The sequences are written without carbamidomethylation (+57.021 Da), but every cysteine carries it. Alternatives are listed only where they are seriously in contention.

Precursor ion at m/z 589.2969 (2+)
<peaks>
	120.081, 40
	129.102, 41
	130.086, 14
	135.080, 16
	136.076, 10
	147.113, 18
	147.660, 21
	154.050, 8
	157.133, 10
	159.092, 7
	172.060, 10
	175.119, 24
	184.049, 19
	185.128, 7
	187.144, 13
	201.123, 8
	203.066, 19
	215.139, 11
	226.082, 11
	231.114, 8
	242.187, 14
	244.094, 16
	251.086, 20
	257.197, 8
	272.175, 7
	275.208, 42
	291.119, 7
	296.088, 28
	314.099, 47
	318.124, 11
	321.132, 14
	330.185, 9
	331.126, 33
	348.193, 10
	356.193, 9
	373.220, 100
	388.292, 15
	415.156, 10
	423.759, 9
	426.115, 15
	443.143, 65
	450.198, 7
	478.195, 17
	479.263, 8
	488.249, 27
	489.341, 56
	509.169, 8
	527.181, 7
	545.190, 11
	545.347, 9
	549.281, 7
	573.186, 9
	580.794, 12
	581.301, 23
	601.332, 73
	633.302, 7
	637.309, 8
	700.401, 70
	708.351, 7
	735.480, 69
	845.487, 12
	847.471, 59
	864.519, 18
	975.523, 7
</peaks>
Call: SDQFVLDPTR
How sure: 99%
Other possibilities: none close
Mods: none
Elemental formula: C51H80N14O18
Precursor mass error: +1.5 ppm
Share of listed intensity explained: 42%
Bond coverage: 7 of 9
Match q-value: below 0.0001
Organism: Mycobacterium tuberculosis
Precursor neutral mass: 1176.579 Da
Stretches of unproven order: S1-D2, P8-T9
Fragment assignments: 175.119 = y1, 373.220 = y3, 488.249 = y4, 601.332 = y5, 700.401 = y6, 847.471 = y7, 975.523 = y8, 203.066 = b2, 331.126 = b3, 478.195 = b4, 356.193 = y3-NH3, 479.263 = y8-H2O^2, 314.099 = b3-NH3, 450.198 = a4, 244.094 = internal DQ, 120.081 = Imm-F

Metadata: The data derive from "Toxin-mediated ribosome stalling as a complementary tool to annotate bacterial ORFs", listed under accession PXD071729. Biological source: Mycobacterium tuberculosis H37Rv. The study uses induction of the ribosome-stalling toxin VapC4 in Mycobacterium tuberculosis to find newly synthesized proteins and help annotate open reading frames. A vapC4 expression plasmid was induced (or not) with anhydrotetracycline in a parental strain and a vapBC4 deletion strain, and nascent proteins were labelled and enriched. Protein cleavage by trypsin. The spectra were recorded on Orbitrap Eclipse.